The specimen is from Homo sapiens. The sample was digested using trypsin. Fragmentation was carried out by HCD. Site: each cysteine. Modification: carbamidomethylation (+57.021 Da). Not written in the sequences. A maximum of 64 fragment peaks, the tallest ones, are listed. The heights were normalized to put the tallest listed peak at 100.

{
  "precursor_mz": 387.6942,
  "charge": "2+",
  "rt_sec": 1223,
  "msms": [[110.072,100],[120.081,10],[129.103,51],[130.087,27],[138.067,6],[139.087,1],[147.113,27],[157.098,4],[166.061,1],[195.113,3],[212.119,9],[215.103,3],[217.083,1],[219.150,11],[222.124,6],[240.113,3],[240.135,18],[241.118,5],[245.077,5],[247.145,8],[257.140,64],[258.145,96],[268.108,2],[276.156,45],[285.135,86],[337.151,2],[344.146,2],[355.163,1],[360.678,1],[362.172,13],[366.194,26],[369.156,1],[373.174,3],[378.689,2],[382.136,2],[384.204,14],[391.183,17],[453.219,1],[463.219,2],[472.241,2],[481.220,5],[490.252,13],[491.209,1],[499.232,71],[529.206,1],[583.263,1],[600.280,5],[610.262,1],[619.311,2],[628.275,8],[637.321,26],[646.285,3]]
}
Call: HFVDEK
Match probability: 99%
Also possible: none in contention
Theoretical neutral mass: 773.3708 Da
Mass error: +3.9 ppm
Explained intensity: 91%
Taxon: Homo sapiens
Precursor neutral mass: 773.374 Da
Fragment assignments:
mz,ion
110.07,Imm-H
120.08,Imm-F
129.10,y1-H2O
130.09,y1-NH3
147.11,y1
215.10,int(VD)
217.08,int(DE-CO)
219.15,int(FV-CO)
245.08,int(DE)
247.15,int(FV)
257.14,a2
258.15,y2-H2O
276.16,y2
285.14,b2
344.15,int(VDE)
362.17,int(FVD)
366.19,b3-H2O
373.17,y3-H2O
378.69,parent-H2O²⁺
384.20,b3
391.18,y3
472.24,y4-H2O
481.22,b4-H2O
490.25,y4
499.23,b4
600.28,a5
610.26,b5-H2O
619.31,y5-H2O
628.28,b5
637.32,y5